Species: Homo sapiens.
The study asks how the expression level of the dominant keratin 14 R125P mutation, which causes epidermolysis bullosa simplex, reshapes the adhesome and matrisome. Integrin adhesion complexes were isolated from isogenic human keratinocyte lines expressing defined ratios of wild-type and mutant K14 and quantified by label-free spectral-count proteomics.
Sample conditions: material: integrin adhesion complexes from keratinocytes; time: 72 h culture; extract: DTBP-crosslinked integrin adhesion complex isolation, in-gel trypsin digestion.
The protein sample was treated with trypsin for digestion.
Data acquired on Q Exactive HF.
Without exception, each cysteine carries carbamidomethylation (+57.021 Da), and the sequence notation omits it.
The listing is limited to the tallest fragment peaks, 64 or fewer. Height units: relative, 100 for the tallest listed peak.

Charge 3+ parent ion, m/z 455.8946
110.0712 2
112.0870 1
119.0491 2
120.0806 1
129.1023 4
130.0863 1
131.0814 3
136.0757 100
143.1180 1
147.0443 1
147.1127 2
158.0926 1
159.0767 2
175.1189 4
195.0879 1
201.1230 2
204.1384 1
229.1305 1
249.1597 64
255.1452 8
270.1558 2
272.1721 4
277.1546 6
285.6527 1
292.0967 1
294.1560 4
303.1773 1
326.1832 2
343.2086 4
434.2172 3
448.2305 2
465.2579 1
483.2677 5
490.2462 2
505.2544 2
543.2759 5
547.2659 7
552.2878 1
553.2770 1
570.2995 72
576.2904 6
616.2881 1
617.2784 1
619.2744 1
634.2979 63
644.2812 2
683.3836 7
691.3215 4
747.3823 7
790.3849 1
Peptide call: HGVPGQVDAAMAGR, probability 0.90
Formula: C56H92N20O18S
Share of listed intensity explained: 8%
Bonds covered: 10 of 13
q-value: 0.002
Peptide ends: one end was not made by the enzyme
Order not fixed by the main ion series: H1-G2, P4-G5, A12-G13
Fragment annotation: y1 +R = 175.1189 | y3 +AG = 303.1773 | y4 +M = 434.2172 | y5 +A = 505.2544 | y7 +DA = 691.3215 | b2 +HG = 195.0879 | b3 +V = 294.1560 | b5 +PG = 448.2305 | b6 +Q = 576.2904 | b8 +VD = 790.3849 | y1-NH3 = 158.0926 | H immonium = 110.0712 | R-NH3 immonium = 112.0870